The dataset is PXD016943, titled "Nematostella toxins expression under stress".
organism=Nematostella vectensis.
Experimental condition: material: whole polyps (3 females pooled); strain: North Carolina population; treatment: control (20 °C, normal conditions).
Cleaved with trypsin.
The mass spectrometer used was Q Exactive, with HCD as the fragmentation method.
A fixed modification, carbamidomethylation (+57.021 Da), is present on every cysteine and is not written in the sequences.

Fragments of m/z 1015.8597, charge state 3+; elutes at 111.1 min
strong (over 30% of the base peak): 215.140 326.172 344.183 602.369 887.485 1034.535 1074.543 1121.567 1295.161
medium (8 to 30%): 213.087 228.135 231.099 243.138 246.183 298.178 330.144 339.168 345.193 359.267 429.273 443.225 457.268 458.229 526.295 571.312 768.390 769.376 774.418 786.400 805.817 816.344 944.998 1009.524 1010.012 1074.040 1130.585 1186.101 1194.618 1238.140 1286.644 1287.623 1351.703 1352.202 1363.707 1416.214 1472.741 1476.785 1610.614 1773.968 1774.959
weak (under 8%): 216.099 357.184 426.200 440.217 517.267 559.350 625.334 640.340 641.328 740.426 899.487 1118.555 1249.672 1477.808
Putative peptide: ITEINSQLEEDPSLINKSPYGDGWIVK, probability 99%
Chemical formula: C136H213N33O46 | Precursor error: +7.6 ppm | Species: Nematostella vectensis
Identified fragments: 326.172 b3-H2O, 344.183 b3, 887.485 y16++, 215.140 b2, 1034.535 y9, 1295.161 y23++, 1121.567 y10, 602.369 y5, 1074.543 y19++ M+1, 1130.585 y20++, 1238.140 y22++, 1774.959 y16 M+1, 1352.202 y24++ M+1, 231.099 internal TE, 1773.968 y16, 429.273 a4, 1074.040 y19++, 1363.707 y12, 457.268 b4, 246.183 y2, 443.225 internal INSQ, 1009.524 y18++, 1351.703 y24++, 571.312 b5, 944.998 y17++, 330.144 internal NSQ, 228.135 internal IN, 1286.644 y23-NH3++, 458.229 internal TEIN, 774.418 y7, 359.267 y3, 1186.101 y21-NH3++, 1416.214 y25++, 1476.785 y13, 298.178 internal PSL, 786.400 b7, 1194.618 y21++, 768.390 b7-H2O, 769.376 b7-NH3, 213.087 internal DP, 1249.672 y11, 625.334 y11++, 899.487 b8, 216.099 internal SQ